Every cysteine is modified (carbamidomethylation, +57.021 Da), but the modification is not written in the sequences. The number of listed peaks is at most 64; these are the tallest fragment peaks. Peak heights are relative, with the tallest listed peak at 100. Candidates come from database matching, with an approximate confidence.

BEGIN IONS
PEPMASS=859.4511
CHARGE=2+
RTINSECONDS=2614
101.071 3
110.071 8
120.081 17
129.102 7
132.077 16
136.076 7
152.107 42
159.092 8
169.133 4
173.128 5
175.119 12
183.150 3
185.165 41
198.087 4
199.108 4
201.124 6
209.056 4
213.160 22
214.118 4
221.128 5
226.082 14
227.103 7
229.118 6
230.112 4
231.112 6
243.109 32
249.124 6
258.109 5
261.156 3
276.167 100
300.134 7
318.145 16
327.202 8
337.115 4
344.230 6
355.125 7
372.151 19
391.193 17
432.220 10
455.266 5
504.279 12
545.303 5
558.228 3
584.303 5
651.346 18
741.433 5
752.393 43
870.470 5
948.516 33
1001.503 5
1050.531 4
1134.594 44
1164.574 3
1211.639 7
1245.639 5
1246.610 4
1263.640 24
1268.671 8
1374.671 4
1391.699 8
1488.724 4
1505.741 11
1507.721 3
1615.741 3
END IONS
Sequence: LVNQEWK[Crotonyl]TFLDTR
Probability: 0.99
Modifications: crotonylation on K7
Formula: C79H120N20O23
Protein match: Periplasmic oligopeptide-binding protein OppA (oppA, P23843)
Position in protein: 418-430
Precursor neutral mass: 1716.888 Da
Order not fixed by the main ion series: L1-V2
Assigned peaks: 276.167 y2, 1134.594 y8, 752.393 y6, 185.165 a2, 948.516 y7, 243.109 internal-NQ, 1263.640 y9, 213.160 b2, 372.151 internal-NQE, 651.346 y5, 391.193 y3, 120.081 imm(F), 504.279 y4, 175.119 y1, 1505.741 y11, 327.202 b3, 1391.699 y10, 159.092 imm(W), 231.112 internal-TF-H2O, 229.118 internal-LD, 201.124 internal-LD-CO, 249.124 internal-TF, 221.128 internal-TF-CO, 455.266 b4, 584.303 b5, 258.109 internal-QE, 230.112 internal-QE-CO, 1050.531 b8-NH3, 214.118 internal-VN, 1488.724 y11-NH3, 1374.671 y10-NH3, 1246.610 y9-NH3, 558.228 internal-NQEW, 101.071 imm(Q)

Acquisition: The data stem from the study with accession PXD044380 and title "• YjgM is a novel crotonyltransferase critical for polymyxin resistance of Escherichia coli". The material is from Escherichia coli. Conditions of this sample: material: whole-cell protein; genotype: wild type; extract: crotonyl-lysine peptide enrichment. Proteins were subjected to digestion with trypsin. MS/MS on Q Exactive, fragmentation by HCD.